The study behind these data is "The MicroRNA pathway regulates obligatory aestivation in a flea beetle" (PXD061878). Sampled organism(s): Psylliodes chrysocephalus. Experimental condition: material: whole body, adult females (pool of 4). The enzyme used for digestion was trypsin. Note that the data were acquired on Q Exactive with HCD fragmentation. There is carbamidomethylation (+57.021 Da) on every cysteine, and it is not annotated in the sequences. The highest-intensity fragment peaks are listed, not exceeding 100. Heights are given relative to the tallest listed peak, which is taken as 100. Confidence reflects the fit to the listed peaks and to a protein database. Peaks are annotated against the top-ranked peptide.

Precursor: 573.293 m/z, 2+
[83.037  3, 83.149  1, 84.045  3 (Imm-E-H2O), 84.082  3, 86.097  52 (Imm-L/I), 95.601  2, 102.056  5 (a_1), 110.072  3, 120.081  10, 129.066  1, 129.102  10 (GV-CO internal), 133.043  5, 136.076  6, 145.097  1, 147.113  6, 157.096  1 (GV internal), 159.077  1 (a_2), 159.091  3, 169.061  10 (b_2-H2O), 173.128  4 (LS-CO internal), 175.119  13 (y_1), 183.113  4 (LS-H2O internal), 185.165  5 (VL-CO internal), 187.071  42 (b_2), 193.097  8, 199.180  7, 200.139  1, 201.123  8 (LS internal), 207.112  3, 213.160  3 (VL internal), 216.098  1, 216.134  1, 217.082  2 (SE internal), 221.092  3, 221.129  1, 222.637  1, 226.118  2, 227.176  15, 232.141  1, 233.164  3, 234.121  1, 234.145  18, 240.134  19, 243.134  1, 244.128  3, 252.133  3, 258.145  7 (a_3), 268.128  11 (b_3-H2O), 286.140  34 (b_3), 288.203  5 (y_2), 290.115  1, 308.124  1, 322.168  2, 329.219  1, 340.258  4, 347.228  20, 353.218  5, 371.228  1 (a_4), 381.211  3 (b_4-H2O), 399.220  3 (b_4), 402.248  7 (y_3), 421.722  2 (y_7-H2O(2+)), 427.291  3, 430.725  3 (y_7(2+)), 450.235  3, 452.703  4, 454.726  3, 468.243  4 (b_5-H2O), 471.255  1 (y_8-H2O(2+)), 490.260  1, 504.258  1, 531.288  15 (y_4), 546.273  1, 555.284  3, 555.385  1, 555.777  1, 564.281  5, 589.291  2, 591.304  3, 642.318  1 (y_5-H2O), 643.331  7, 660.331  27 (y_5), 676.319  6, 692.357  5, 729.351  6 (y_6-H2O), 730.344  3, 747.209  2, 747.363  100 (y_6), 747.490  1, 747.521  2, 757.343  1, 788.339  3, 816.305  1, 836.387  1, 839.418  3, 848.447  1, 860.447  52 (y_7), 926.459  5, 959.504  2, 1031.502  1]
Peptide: EGVLSEENLR [99%]
PTMs: none | Chemical formula: C47H80N14O19 | Theoretical neutral mass: 1144.5724 Da | Explained intensity: 64% | Cleavages seen: 8 of 9 | Protein's organism: Psylliodes chrysocephalus | Neutral mass: 1144.571 Da | Stretches of unproven order: E1-G2